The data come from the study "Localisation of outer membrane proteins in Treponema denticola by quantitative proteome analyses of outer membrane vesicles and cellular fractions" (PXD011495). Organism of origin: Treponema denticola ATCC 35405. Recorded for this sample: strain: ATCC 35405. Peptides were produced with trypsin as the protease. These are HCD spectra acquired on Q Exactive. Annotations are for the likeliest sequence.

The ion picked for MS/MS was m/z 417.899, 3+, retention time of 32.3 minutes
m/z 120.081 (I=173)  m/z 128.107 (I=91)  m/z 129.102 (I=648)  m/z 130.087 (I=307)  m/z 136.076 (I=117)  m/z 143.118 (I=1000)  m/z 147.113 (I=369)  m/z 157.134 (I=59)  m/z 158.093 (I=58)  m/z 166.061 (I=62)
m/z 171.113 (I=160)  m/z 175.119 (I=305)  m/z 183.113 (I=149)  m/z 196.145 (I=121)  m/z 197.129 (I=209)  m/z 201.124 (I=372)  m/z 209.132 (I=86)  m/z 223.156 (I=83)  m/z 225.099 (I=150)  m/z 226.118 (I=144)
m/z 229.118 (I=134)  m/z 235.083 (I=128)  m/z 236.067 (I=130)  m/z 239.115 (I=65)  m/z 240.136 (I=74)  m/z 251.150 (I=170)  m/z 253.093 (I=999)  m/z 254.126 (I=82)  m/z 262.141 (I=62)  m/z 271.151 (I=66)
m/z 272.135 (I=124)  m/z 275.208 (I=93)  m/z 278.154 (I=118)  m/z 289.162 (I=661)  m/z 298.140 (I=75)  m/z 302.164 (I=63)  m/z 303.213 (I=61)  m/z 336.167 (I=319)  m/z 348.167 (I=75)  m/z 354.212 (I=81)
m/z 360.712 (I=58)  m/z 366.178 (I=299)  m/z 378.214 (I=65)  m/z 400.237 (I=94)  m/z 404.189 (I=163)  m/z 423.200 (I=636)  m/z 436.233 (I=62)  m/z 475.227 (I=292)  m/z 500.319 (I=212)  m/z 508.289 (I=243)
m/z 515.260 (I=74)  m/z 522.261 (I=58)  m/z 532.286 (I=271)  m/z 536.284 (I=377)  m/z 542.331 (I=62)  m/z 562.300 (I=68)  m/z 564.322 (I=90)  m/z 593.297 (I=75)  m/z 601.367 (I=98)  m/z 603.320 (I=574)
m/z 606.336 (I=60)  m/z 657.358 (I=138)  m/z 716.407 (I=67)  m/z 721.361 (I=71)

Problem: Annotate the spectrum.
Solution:
- 147.113: y1
- 303.213: y2
- 209.132: y3(2+)
- 532.286: y4
- 603.320: y5
- 302.164: y5(2+)
- 716.407: y6
- 253.093: b2
- 366.178: b3
- 423.200: b4
- 536.284: b5
- 129.102: y1-H2O
- 130.087: y1-NH3
- 515.260: y4-NH3
- 235.083: b2-H2O
- 348.167: b3-H2O
- 225.099: a2
- 508.289: a5

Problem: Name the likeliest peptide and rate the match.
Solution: DHIGLIADNRK - near certain

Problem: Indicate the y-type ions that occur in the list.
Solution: y1, y2, y3, y4, y5 and y6.

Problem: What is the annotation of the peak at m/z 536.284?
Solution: m/z 536.284 is assigned as b5, that is, the first 5 residues (DHIGL), charge 1+.

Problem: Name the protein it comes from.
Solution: AMP-binding enzyme family protein (TDE_1742, Q73LX0), residues 62 to 72.

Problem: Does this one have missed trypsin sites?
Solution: n = 1; after R10.